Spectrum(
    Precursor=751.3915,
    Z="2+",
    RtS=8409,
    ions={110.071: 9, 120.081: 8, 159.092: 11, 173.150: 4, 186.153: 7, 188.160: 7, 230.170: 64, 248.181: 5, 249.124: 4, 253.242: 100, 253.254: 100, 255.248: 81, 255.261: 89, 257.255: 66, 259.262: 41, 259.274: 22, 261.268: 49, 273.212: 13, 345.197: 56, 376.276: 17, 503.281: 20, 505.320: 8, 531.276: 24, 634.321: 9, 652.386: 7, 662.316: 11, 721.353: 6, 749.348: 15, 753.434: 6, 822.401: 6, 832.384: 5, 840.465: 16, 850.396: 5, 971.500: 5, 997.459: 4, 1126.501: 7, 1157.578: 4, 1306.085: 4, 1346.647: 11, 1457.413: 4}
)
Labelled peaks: 230.170: cleaved tag; 345.197: b1; 531.276: b2; 503.281: a2; 376.276: y1; 840.465: y5; 749.348: b4; 159.092: W immonium; 662.316: b3; 634.321: a3; 505.320: y2; 120.081: F immonium; 652.386: y3; 1126.501: b7; 753.434: y4; 822.401: a5; 721.353: a4; 850.396: b5; 971.500: y6; 832.384: b5-18; 1157.578: y7; 997.459: b6
Candidate peptides:
* [TMT6plex]-DWMSTFEK[TMT6plex] | 0.99
Chemical formula: C63[13C]8H106N12[15N]2O19S | Matched intensity: 34% | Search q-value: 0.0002 | Stretches of unproven order: none

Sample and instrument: Organism of origin: Mytilus galloprovincialis. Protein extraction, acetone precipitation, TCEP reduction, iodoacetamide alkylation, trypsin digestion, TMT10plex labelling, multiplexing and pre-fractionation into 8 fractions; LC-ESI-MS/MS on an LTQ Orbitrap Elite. The digest was prepared with trypsin. Recorded on LTQ Orbitrap Elite.